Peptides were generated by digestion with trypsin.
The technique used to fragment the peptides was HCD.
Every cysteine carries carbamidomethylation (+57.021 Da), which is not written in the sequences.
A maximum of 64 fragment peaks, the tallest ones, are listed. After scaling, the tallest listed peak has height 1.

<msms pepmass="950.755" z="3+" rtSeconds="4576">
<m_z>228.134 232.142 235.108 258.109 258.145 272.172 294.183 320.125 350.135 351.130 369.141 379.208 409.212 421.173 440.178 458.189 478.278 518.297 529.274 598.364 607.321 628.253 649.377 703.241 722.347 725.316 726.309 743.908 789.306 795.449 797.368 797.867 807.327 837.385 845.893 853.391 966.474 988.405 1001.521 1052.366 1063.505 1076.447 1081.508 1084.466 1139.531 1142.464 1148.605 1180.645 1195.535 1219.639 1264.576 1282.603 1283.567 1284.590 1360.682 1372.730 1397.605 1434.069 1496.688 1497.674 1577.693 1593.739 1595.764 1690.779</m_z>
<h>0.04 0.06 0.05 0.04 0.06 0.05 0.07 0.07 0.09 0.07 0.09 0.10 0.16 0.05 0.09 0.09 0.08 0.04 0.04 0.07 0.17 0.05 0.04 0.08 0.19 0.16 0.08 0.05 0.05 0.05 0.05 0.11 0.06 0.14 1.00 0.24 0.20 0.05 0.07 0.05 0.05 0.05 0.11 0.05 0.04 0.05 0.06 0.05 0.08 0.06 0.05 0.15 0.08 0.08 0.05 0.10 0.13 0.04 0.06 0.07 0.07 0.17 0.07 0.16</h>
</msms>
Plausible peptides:
* ESSTAYDAYATPPVDSNDLMDEVFGR, 99%
Modifications: none
Bond coverage: 14 of 25
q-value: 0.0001
Stretches of unproven order: E1-Y9, A10-T11, D15-S16, G25-R26
Fragment assignments: 232.142 y2, 235.108 internal AY, 294.183 internal PPV, 350.135 internal AYD, 379.208 y3, 409.212 internal PPVD, 421.173 internal AYDA, 458.189 b5-H2O, 478.278 y4, 607.321 y5, 722.347 y6, 797.368 y14++, 807.327 b8-H2O, 837.385 y15-NH3++, 845.893 y15++, 853.391 y7, 966.474 y8, 988.405 b9, 1063.505 y9-H2O, 1081.508 y9, 1142.464 b11-H2O, 1195.535 y10, 1264.576 y11-H2O, 1397.605 y12, 1496.688 y13, 1593.739 y14, 1690.779 y15